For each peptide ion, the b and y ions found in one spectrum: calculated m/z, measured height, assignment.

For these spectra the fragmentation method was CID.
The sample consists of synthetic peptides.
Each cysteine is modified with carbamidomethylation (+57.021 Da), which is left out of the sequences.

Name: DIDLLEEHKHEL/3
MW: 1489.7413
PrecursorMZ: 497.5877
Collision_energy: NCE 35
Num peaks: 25
229.118 93 b2
261.145 2 y2
332.182 3 y5(2+)
344.145 29 b3
396.704 11 y6(2+)
398.203 10 y3
457.229 13 b4
461.225 28 y7(2+)
483.232 5 b8(2+)
517.767 66 y8(2+)
526.298 2 y4
547.280 1 b9(2+)
570.313 7 b5
574.309 100 y9(2+)
615.809 7 b10(2+)
663.357 4 y5
680.331 21 b11(2+)
688.364 6 y11(2+)
699.356 2 b6
792.400 2 y6
828.399 1 b7
921.442 1 y7
965.457 1 b8
1034.526 1 y8
1093.552 1 b9

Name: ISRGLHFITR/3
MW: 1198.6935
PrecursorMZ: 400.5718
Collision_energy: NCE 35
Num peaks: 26
175.119 5 y1
179.116 1 b3(2+)
195.129 1 y3(2+)
201.123 1 b2
264.169 1 b5(2+)
268.663 8 y4(2+)
276.167 22 y2
332.698 97 b6(2+)
337.193 18 y5(2+)
357.224 4 b3
389.251 62 y3
393.735 6 y6(2+)
406.232 8 b7(2+)
414.246 2 b4
422.245 1 y7(2+)
462.774 5 b8(2+)
500.296 4 y8(2+)
513.298 2 b9(2+)
527.330 16 b5
536.319 100 y4
543.812 28 y9(2+)
664.389 16 b6
673.378 2 y5
811.457 1 b7
843.484 1 y7
924.541 1 b8

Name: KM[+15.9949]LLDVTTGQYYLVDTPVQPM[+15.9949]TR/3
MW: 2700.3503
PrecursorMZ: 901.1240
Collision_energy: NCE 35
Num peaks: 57
260.631 1 y4(2+)
276.138 2 b2
276.167 2 y2
309.170 1 b5(2+)
324.660 1 y5(2+)
374.195 1 y6(2+)
389.222 2 b3
409.228 1 b7(2+)
422.721 9 y7(2+)
423.202 7 y3
473.245 9 y8(2+)
488.263 2 b9(2+)
502.306 6 b4
520.255 61 y4
530.758 2 y9(2+)
552.292 4 b10(2+)
580.292 3 y10(2+)
617.333 6 b5
633.824 2 b11(2+)
636.834 4 y11(2+)
648.313 23 y5
715.355 15 b12(2+)
716.401 14 b6
718.366 5 y12(2+)
747.382 10 y6
771.897 24 b13(2+)
799.898 6 y13(2+)
817.449 12 b7
821.431 48 b14(2+)
844.435 100 y7
863.927 19 y14(2+)
878.945 14 b15(2+)
892.438 61 y15(2+)
918.496 6 b8
929.469 61 b16(2+)
942.962 4 y16(2+)
945.482 18 y8
975.518 5 b9
977.995 4 b17(2+)
993.485 5 y17(2+)
1027.529 15 b18(2+)
1060.509 46 y9
1091.559 69 b19(2+)
1100.533 4 y19(2+)
1103.577 11 b10
1159.578 20 y10
1213.603 12 b21(2+)
1213.617 12 y21(2+)
1266.640 6 b11
1272.662 5 y11
1429.703 5 b12
1435.725 1 y12
1542.787 5 b13
1598.788 1 y13
1641.856 5 b14
1756.883 1 b15
1857.930 3 b16